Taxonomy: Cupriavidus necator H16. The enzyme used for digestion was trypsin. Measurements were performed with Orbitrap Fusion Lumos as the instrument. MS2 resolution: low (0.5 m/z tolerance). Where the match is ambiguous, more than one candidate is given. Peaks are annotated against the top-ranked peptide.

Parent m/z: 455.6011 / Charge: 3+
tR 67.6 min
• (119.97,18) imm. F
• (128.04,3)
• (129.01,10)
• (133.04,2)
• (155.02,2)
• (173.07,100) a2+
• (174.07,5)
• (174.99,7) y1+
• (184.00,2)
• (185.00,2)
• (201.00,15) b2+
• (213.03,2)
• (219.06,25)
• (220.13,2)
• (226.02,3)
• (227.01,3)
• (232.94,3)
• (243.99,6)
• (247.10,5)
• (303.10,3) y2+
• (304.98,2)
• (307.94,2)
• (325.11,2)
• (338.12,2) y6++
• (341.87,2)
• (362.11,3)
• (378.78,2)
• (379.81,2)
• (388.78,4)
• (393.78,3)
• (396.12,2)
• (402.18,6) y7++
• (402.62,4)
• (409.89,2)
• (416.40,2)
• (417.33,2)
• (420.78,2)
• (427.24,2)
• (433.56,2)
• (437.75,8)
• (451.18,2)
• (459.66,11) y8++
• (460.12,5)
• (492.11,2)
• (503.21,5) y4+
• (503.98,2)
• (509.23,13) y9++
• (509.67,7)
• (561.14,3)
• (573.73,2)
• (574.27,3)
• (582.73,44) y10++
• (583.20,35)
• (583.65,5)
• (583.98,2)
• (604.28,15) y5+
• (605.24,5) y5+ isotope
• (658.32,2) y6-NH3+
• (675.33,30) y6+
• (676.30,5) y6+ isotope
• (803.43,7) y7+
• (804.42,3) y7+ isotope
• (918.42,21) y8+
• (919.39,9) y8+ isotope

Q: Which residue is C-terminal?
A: Arginine, symbol R.

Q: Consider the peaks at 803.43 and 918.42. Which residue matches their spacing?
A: Here the gap is 114.99, a match for aspartate (D) with its residue mass of 115.03.

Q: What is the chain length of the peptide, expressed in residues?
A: 12 amino acid residues.

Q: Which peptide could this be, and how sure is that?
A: SIFVDKATSLKR, probability 99%

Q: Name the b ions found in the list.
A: b2.